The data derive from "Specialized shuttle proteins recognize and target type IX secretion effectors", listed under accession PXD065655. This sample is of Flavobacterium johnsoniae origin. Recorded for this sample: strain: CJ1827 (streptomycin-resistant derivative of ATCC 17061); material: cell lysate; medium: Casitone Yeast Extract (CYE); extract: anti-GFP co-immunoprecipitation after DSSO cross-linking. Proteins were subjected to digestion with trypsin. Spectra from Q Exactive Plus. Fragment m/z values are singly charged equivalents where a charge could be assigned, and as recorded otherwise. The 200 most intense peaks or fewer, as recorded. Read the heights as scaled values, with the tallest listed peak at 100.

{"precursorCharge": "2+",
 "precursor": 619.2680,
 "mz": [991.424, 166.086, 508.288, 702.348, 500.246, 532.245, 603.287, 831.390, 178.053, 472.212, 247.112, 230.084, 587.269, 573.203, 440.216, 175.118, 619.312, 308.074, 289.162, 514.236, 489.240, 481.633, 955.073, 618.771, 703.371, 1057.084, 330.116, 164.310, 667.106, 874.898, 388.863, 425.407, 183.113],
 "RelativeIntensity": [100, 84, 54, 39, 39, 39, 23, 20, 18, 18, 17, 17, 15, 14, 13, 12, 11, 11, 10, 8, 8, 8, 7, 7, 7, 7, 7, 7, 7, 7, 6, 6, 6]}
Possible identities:
* VM(ox)C(cam)EVNAENR, 0.99
Modified residues: oxidation on M2 and carbamidomethylation on C3; Share of listed intensity explained: 41%; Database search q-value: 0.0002; Protein match: Small ribosomal subunit protein uS9 (rpsI, A0A1M6R974); Residues: 84-93; Precursor neutral mass: 1236.521 Da
Matched peaks: 175.12: y1; 289.16: y2; 489.24: y4; 603.29: y5; 702.35: y6; 831.39: y7; 991.42: y8; 247.11: b2; 472.21: y4-NH3; 183.11: b2-CH4SO; 587.27: prec-CH4SO²⁺